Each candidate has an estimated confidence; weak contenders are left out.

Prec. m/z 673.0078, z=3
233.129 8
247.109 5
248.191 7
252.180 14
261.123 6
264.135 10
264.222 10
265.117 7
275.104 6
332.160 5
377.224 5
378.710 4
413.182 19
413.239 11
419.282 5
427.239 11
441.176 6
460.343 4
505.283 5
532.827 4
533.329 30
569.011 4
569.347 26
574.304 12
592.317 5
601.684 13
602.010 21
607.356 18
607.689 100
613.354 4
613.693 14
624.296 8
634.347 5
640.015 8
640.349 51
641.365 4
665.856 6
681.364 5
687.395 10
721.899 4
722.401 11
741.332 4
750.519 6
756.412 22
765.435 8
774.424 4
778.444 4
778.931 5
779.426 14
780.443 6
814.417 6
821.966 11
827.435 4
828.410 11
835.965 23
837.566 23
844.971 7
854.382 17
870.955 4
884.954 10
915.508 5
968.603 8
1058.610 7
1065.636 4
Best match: DVR[Label:13C(6)]QS[Phospho]LS[Phospho]PMSQR[Label:13C(6)]PVLK[Label:2H(4)] - very strong, 99%
Monoisotopic mass: 2015.9969 Da | Mass error: +2.3 ppm | Bonds covered: 8 of 15 | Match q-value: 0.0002 | Source protein: Protein diaphanous homolog 3 (DIAPH3, Q9NSV4) | Residues: 1087-1102 | Taxon: Homo sapiens | Neutral mass: 2016.002 Da | Order not fixed by the main ion series: D1-R3, S5-S7, Q11-R12, P13-V14, L15-K16
Fragment matches:
* 264.222 = y2
* 377.224 = b3
* 419.282 = y7++
* 460.343 = y4
* 505.283 = b4
* 533.329 = y9++
* 574.304 = b5-H3PO4
* 640.349 = parent-H3PO4+++
* 687.395 = b6-H3PO4
* 750.519 = y6
* 828.410 = b14-H3PO4++
* 837.566 = y7
* 854.382 = b7-H3PO4
* 884.954 = b15-H3PO4++
* 968.603 = y8
* 1065.636 = y9

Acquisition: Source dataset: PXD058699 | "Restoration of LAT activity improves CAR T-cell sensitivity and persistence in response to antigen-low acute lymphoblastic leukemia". Sampled organism(s): Homo sapiens. Sample conditions: strain: Jurkat (CD22BBz CAR clone) co-incubated with NALM6; material: cells; time: 15 min co-incubation; extract: phosphopeptides (TiO2 and Fe-NTA enrichment); fraction: high pH fraction 11. Proteins were digested with trypsin. The spectra come from Q Exactive HF-X, and fragmentation was by HCD.